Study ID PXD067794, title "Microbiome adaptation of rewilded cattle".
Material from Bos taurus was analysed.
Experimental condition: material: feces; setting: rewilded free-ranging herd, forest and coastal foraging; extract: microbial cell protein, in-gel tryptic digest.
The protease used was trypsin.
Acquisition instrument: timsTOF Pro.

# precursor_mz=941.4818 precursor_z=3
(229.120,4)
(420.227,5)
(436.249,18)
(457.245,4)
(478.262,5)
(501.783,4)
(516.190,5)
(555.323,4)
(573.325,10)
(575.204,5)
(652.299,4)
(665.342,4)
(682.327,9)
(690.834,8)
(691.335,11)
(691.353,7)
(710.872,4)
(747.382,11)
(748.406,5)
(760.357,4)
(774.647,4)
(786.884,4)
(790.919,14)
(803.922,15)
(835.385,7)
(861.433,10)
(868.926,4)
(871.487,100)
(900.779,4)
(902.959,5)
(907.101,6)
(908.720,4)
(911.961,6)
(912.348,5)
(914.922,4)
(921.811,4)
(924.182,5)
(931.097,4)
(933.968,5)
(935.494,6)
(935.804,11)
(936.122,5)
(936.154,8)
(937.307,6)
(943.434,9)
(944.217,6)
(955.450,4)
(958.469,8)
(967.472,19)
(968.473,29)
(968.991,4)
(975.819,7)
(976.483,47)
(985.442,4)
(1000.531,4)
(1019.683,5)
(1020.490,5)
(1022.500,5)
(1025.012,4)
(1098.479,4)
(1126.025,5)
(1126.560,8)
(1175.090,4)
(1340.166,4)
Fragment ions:
871.487	y8
436.249	y8^2
1000.531	y9
665.342	y12^2
1175.090	y21^2
573.325	b6
690.834	b13^2
747.382	b14^2
803.922	b15^2
861.433	b16^2
911.961	b17^2
976.483	b18^2
1025.012	b19^2
555.323	b6-H2O
682.327	b13-NH3^2
902.959	b17-H2O^2
967.472	b18-H2O^2
935.494	prec-H2O^3
935.804	prec-NH3^3
229.120	internal-LD
691.335	b13^2 isotope
Call: SSVLSVN[+0.9840]GKTENYILDTEPGLQESLK
Match probability: 0.65
Alternative assignments: SSVLSVNGKTEN[+0.9840]YILDTEPGLQESLK - 0.15
The doubt is over which residue is modified.
Precursor neutral mass: 2821.424 Da